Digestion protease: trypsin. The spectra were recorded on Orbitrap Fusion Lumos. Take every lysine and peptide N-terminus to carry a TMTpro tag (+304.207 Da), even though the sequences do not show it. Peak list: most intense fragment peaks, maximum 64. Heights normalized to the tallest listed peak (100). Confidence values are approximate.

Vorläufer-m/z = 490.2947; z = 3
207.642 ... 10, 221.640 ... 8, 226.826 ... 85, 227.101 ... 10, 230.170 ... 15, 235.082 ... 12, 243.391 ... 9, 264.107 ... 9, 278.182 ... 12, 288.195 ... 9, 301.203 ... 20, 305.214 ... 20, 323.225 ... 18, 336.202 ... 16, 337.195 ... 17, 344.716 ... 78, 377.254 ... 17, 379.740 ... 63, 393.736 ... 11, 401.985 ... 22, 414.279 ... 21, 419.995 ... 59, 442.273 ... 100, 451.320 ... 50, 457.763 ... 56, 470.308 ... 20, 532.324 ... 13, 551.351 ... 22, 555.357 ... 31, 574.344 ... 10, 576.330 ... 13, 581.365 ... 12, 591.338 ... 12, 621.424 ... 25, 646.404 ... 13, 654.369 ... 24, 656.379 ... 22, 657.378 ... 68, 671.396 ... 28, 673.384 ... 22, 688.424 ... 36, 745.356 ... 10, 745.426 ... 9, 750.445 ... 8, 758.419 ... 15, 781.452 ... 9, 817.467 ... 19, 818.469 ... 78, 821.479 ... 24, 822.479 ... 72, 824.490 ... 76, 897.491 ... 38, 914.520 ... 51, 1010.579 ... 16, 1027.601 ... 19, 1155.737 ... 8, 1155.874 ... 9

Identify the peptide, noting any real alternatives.
HLPEPFRIR (high, 99%)

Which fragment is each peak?
221.64,b1^2
278.18,b2^2
305.21,cleaved tag
336.20,y5-NH3^2
344.72,y5^2
414.28,a1
442.27,b1
457.76,y7^2
555.36,b2
574.34,y4-NH3
591.34,b7^2
671.40,y5-NH3
688.42,y5
781.45,b4
817.47,y6
897.49,y7-NH3
914.52,y7
1010.58,y8-NH3
1027.60,y8

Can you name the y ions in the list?
y5, y6, y7 and y8.